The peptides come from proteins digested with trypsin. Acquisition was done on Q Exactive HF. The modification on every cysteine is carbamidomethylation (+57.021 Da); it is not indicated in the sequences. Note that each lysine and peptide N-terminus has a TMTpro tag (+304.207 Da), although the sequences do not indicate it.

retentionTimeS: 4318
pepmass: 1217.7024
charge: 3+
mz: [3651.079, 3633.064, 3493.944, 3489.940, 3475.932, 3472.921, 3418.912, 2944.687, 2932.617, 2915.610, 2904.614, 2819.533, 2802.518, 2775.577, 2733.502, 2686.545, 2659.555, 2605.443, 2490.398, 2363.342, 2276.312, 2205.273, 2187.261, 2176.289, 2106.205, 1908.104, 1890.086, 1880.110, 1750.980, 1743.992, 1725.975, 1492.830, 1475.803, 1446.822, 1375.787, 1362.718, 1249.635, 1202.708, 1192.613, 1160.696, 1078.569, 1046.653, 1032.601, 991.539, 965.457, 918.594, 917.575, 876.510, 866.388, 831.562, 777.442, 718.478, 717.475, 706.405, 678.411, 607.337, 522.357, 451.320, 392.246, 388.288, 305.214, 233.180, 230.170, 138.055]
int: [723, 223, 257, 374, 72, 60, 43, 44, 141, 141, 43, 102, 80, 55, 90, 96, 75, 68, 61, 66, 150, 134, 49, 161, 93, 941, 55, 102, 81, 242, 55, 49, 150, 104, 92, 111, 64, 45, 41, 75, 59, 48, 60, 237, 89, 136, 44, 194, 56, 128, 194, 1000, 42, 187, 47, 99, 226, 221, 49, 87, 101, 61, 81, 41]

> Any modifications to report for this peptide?
No modification to report.

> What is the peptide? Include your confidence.
STNVAVDSGGGLLKPTVASQNQSLPVAK
Certainty: 99%

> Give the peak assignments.
451.320 → y(1)
522.357 → y(2)
718.478 → y(4)
831.562 → y(5)
918.594 → y(6)
1046.653 → y(7)
1160.696 → y(8)
1375.787 → y(10)
1446.822 → y(11)
1743.992 → y(14)
2176.289 → y(15)
2775.577 → y(22)
392.246 → b(1)
607.337 → b(3)
706.405 → b(4)
777.442 → b(5)
876.510 → b(6)
991.539 → b(7)
1078.569 → b(8)
1192.613 → b(10)
1249.635 → b(11)
1362.718 → b(12)
1475.803 → b(13)
1908.104 → b(14)
2106.205 → b(16)
2205.273 → b(17)
2276.312 → b(18)
2363.342 → b(19)
2605.443 → b(21)
2733.502 → b(22)
1725.975 → y(14)-H2O
1890.086 → b(14)-H2O
2187.261 → b(17)-H2O
2802.518 → b(23)-H2O
2915.610 → b(24)-H2O
678.411 → a(4)
1880.110 → a(14)
3651.079 → precursor
305.214 → intact tag

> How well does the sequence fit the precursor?
The error is +0.8 ppm relative to the theoretical m/z of 1217.7014.

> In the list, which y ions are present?
y1, y2, y4, y5, y6, y7, y8, y10, y11, y14, y15 and y22.